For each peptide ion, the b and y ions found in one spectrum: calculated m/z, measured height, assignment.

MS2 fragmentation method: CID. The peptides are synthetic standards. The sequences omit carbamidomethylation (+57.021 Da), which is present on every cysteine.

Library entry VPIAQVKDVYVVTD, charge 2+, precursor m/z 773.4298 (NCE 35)
#1 235.092; 0.100 <y2>
#2 310.213; 0.050 <b3>
#3 334.161; 0.120 <y3>
#4 381.250; 0.040 <b4>
#5 433.229; 0.050 <y4>
#6 475.787; 0.020 <b9 2+>
#7 509.308; 0.180 <b5>
#8 557.319; 0.240 <b10 2+>
#9 583.309; 0.020 <y10 2+>
#10 596.293; 0.070 <y5>
#11 606.853; 1.000 <b11 2+>
#12 608.377; 0.390 <b6>
#13 656.387; 0.970 <b12 2+>
#14 675.369; 0.020 <y12 2+>
#15 695.361; 0.040 <y6>
#16 706.911; 0.340 <b13 2+>
#17 723.896; 0.070 <y13 2+>
#18 736.472; 0.120 <b7>
#19 851.499; 0.100 <b8>
#20 938.483; 0.080 <y8>
#21 950.567; 0.230 <b9>
#22 1037.551; 0.070 <y9>
#23 1113.630; 0.260 <b10>
#24 1165.610; 0.040 <y10>
#25 1212.699; 0.670 <b11>
#26 1236.647; 0.050 <y11>
#27 1311.767; 0.360 <b12>
#28 1349.731; 0.020 <y12>

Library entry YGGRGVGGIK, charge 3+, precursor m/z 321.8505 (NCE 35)
#1 130.602; 0.010 <y2 2+>
#2 147.113; 0.090 <y1>
#3 187.624; 0.010 <y4 2+>
#4 221.092; 0.030 <b2>
#5 295.656; 0.020 <b6 2+>
#6 372.230; 0.290 <y8 2+>
#7 374.240; 0.070 <y4>
#8 400.741; 1.000 <y9 2+>
#9 409.219; 0.010 <b9 2+>

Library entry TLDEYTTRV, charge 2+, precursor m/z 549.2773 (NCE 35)
#1 215.139; 0.220 <b2>
#2 274.187; 0.040 <y2>
#3 320.177; 0.010 <y5 2+>
#4 330.166; 0.120 <b3>
#5 375.235; 0.110 <y3>
#6 384.698; 0.070 <y6 2+>
#7 442.211; 0.040 <y7 2+>
#8 459.209; 0.140 <b4>
#9 476.283; 0.420 <y4>
#10 490.738; 1.000 <b8 2+>
#11 498.753; 0.030 <y8 2+>
#12 622.272; 0.080 <b5>
#13 639.346; 0.240 <y5>
#14 723.320; 0.030 <b6>
#15 768.389; 0.140 <y6>
#16 883.416; 0.890 <y7>
#17 980.468; 0.080 <b8>

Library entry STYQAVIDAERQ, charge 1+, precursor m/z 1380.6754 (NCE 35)
#1 503.257; 1.000 <y4>
#2 551.246; 0.020 <b5>
#3 618.284; 0.060 <y5>
#4 650.314; 0.050 <b6>
#5 731.368; 0.040 <y6>
#6 763.398; 0.020 <b7>
#7 830.437; 0.030 <y7>
#8 901.474; 0.110 <y8>
#9 949.463; 0.020 <b9>
#10 1029.532; 0.060 <y9>
#11 1078.505; 0.040 <b10>
#12 1192.596; 0.160 <y10>
#13 1234.606; 0.830 <b11>
#14 1293.643; 0.020 <y11>

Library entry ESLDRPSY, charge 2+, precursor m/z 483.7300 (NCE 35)
#1 182.081; 0.485 <y1>
#2 217.082; 0.052 <b2>
#3 269.113; 0.082 <y2>
#4 301.151; 0.021 <b5 2+>
#5 330.166; 0.021 <b3>
#6 366.166; 1.000 <y3>
#7 375.693; 0.258 <y6 2+>
#8 393.193; 0.113 <b7 2+>
#9 419.209; 0.021 <y7 2+>
#10 445.193; 0.031 <b4>
#11 522.267; 0.649 <y4>
#12 601.294; 0.041 <b5>
#13 637.294; 0.495 <y5>
#14 698.347; 0.010 <b6>
#15 750.378; 0.206 <y6>
#16 785.379; 0.155 <b7>
#17 837.410; 0.021 <y7>

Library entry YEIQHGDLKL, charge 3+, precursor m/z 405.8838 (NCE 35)
#1 132.102; 0.010 <y1>
#2 260.197; 0.010 <y2>
#3 293.113; 0.220 <b2>
#4 336.161; 0.020 <b5 2+>
#5 341.698; 0.030 <y6 2+>
#6 373.281; 0.080 <y3>
#7 422.185; 0.050 <b7 2+>
#8 462.269; 1.000 <y8 2+>
#9 488.308; 0.010 <y4>
#10 526.790; 0.180 <y9 2+>
#11 534.256; 0.020 <b4>
#12 542.775; 0.020 <b9 2+>
#13 545.329; 0.030 <y5>
#14 682.388; 0.040 <y6>

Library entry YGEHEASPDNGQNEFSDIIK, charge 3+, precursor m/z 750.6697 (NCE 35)
#1 260.197; 0.082 <y2>
#2 308.622; 0.033 <b5 2+>
#3 373.281; 0.066 <y3>
#4 436.183; 0.016 <b8 2+>
#5 483.251; 0.066 <y8 2+>
#6 487.194; 0.049 <b4>
#7 488.308; 0.131 <y4>
#8 493.696; 0.049 <b9 2+>
#9 547.280; 0.131 <y9 2+>
#10 550.718; 0.148 <b10 2+>
#11 575.340; 0.328 <y5>
#12 579.228; 0.262 <b11 2+>
#13 616.236; 0.066 <b5>
#14 632.812; 0.131 <y11 2+>
#15 643.258; 0.459 <b12 2+>
#16 687.273; 0.312 <b6>
#17 690.326; 0.066 <y12 2+>
#18 700.279; 0.098 <b13 2+>
#19 722.408; 0.656 <y6>
#20 738.852; 1.000 <y13 2+>
#21 764.800; 0.213 <b14 2+>
#22 774.305; 0.524 <b7>
#23 782.368; 0.131 <y14 2+>
#24 817.886; 0.033 <y15 2+>
#25 838.335; 0.098 <b15 2+>
#26 851.451; 0.295 <y7>
#27 871.358; 0.033 <b8>
#28 881.851; 0.033 <b16 2+>
#29 882.408; 0.033 <y16 2+>
#30 939.364; 0.082 <b17 2+>
#31 950.937; 0.033 <y17 2+>
#32 965.494; 0.426 <y8>
#33 986.385; 0.262 <b9>
#34 995.906; 0.180 <b18 2+>
#35 1015.458; 0.049 <y18 2+>
#36 1043.969; 0.164 <y19 2+>
#37 1052.448; 0.131 <b19 2+>
#38 1093.552; 0.066 <y9>
#39 1100.428; 0.131 <b10>
#40 1150.574; 0.066 <y10>
#41 1157.449; 0.033 <b11>
#42 1285.508; 0.049 <b12>

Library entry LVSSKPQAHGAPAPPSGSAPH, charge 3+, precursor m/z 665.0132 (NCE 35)
#1 213.160; 0.060 <b2>
#2 253.130; 0.100 <y2>
#3 300.192; 0.020 <b3>
#4 326.656; 0.030 <y7 2+>
#5 375.182; 0.570 <y8 2+>
#6 387.224; 0.010 <b4>
#7 459.227; 0.150 <y10 2+>
#8 468.220; 0.010 <y5>
#9 474.767; 0.070 <b9 2+>
#10 494.746; 0.030 <y11 2+>
#11 503.277; 0.190 <b10 2+>
#12 515.319; 0.050 <b5>
#13 538.796; 0.550 <b11 2+>
#14 555.252; 0.020 <y6>
#15 587.322; 0.040 <b12 2+>
#16 591.786; 0.050 <y13 2+>
#17 612.372; 0.020 <b6>
#18 622.841; 0.250 <b13 2+>
#19 627.305; 0.100 <y14 2+>
#20 652.305; 0.100 <y7>
#21 691.334; 0.010 <y15 2+>
#22 739.860; 0.260 <y16 2+>
#23 740.430; 0.210 <b7>
#24 749.358; 0.520 <y8>
#25 803.908; 0.070 <y17 2+>
#26 811.467; 0.030 <b8>
#27 820.395; 0.050 <y9>
#28 835.436; 0.020 <b18 2+>
#29 847.424; 0.120 <y18 2+>
#30 870.955; 0.470 <b19 2+>
#31 890.940; 1.000 <y19 2+>
#32 917.448; 0.740 <y10>
#33 919.481; 0.100 <b20 2+>
#34 940.474; 0.020 <y20 2+>
#35 948.526; 0.040 <b9>
#36 988.485; 0.040 <y11>
#37 1005.548; 0.010 <b10>
#38 1045.506; 0.120 <y12>
#39 1076.585; 0.210 <b11>
#40 1244.675; 0.090 <b13>

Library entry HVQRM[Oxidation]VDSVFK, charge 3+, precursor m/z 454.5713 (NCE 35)
#1 147.113; 0.133 <y1>
#2 237.135; 0.200 <b2>
#3 294.181; 0.133 <y2>
#4 441.716; 0.400 <b7 2+>
#5 480.282; 0.267 <y4>
#6 485.232; 0.267 <b8 2+>
#7 521.294; 0.133 <b4>
#8 534.766; 0.600 <b9 2+>
#9 563.290; 1.000 <y9 2+>
#10 595.309; 0.133 <y5>
#11 608.301; 0.533 <b10 2+>
#12 612.824; 0.533 <y10 2+>

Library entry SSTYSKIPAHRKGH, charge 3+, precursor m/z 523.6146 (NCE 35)
#1 175.071; 0.081 <b2>
#2 276.119; 0.020 <b3>
#3 317.680; 0.101 <y5 2+>
#4 401.725; 0.333 <y7 2+>
#5 432.727; 0.010 <b8 2+>
#6 439.182; 0.020 <b4>
#7 458.267; 0.202 <y8 2+>
#8 468.245; 0.010 <b9 2+>
#9 497.294; 0.252 <y4>
#10 536.775; 0.040 <b10 2+>
#11 565.831; 0.787 <y10 2+>
#12 634.353; 0.061 <y5>
#13 647.362; 0.454 <y11 2+>
#14 654.309; 0.030 <b6>
#15 697.886; 1.000 <y12 2+>
#16 705.390; 0.020 <y6>
#17 707.383; 0.030 <b13 2+>
#18 741.402; 0.050 <y13 2+>
#19 767.393; 0.081 <b7>
#20 802.443; 0.232 <y7>
#21 915.527; 0.010 <y8>
#22 935.483; 0.061 <b9>
#23 1072.542; 0.010 <b10>